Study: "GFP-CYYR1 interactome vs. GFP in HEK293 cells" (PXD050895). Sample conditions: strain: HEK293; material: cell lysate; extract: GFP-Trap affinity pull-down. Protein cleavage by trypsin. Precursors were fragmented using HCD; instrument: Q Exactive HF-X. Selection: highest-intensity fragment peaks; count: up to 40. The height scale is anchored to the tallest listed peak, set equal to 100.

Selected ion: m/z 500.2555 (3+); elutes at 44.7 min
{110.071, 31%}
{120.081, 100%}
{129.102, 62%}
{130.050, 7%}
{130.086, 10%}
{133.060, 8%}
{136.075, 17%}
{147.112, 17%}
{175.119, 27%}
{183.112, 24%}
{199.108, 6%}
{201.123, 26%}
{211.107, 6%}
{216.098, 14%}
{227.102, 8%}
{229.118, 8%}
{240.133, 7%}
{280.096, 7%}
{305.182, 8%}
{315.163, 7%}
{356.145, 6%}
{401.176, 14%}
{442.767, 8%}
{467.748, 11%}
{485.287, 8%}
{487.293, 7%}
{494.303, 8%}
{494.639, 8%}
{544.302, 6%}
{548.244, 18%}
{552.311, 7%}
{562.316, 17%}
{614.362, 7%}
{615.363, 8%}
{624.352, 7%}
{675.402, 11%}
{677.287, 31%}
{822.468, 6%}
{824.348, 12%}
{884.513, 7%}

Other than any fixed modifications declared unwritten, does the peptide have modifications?
No, nothing to report.

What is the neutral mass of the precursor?
The calculation (m/z − 1.00728) × 3 returns 1497.745 Da.

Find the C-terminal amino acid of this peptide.
Lysine, i.e. K.

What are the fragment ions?
147.112 → y_1
305.182 → y_3
562.316 → y_5
675.402 → y_6
822.468 → y_7
401.176 → b_3
548.244 → b_4
677.287 → b_5
824.348 → b_6
129.102 → y_1-H2O
130.086 → y_1-NH3
544.302 → y_5-H2O
467.748 → y_8-NH3++
120.081 → imm. F

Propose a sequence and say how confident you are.
RDEFEFLEKASK
Chance of being right: 99%

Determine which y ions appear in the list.
y1, y3, y5, y6 and y7.

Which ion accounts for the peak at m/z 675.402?
m/z 675.402 is due to y_6, that is, the last 6 residues (LEKASK), charge 1+.

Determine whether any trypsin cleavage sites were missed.
Cleavage was missed after R1 and K9, for a total of 2.